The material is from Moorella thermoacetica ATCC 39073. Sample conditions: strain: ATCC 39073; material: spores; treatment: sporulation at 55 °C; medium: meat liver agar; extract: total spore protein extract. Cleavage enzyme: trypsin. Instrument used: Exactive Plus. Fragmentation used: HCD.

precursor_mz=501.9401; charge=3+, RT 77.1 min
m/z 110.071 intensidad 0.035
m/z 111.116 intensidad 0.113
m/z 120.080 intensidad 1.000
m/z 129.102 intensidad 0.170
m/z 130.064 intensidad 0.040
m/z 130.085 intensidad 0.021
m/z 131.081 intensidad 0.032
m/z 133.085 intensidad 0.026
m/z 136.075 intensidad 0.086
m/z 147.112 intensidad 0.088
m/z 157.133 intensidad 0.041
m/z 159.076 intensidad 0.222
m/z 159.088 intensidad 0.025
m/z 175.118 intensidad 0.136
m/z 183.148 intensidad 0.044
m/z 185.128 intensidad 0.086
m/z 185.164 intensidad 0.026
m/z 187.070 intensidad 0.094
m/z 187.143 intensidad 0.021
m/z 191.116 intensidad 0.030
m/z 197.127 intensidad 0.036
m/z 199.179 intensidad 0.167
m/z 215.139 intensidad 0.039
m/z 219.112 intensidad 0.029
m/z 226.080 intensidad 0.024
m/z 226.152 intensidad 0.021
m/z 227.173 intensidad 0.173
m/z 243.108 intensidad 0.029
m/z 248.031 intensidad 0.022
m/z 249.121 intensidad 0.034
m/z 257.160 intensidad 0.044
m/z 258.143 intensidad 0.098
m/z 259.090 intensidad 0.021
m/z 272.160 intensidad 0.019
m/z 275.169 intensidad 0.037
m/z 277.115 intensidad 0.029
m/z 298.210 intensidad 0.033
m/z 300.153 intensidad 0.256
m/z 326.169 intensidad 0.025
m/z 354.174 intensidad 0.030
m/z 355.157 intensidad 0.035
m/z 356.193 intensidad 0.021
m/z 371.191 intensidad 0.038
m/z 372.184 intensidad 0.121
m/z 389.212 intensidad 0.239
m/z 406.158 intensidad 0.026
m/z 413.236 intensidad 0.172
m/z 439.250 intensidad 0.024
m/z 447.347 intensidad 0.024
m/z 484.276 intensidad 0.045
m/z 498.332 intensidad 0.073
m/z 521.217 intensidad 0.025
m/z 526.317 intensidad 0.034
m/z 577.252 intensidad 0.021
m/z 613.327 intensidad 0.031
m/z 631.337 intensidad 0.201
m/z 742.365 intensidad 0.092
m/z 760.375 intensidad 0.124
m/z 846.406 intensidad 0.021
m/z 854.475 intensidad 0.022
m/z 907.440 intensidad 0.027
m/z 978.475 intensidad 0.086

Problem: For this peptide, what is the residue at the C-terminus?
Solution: Residue: lysine (K).

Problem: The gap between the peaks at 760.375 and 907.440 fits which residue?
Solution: The gap amounts to 147.065; the matching residue is phenylalanine (F) at residue mass 147.068.

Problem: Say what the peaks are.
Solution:
y1	147.112
y2	275.169
y3	389.212
y5	631.337
y6	760.375
y7	907.440
y8	978.475
b2	187.070
b3	300.153
b4	413.236
b5	526.317
y1-H2O	129.102
y1-NH3	130.085
y2-H2O	257.160
y2-NH3	258.143
y3-NH3	372.184
y5-H2O	613.327
y6-H2O	742.365
a2	159.076
a3	272.160
internal AI-CO	157.133
internal AI	185.128
internal AF-CO	191.116
internal IL-CO	199.179
internal AF	219.112
internal IL	227.173
internal NQ	243.108
internal FE-CO	249.121
internal EE	259.090
internal FE	277.115
internal AIL	298.210
internal INQ	356.193
internal FEE	406.158
Imm-F	120.080

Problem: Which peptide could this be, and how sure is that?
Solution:
1) DAILLAFEEINQK | secure, 99%

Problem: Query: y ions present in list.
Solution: y1, y2, y3, y5, y6, y7 and y8.

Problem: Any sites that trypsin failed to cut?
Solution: Missed sites: 0.

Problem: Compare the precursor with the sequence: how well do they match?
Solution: Theoretical m/z 501.9400; mass error +0.3 ppm.

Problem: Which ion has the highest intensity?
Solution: The peak at m/z 120.080 is the ion Imm-F, which here means the immonium ion of phenylalanine.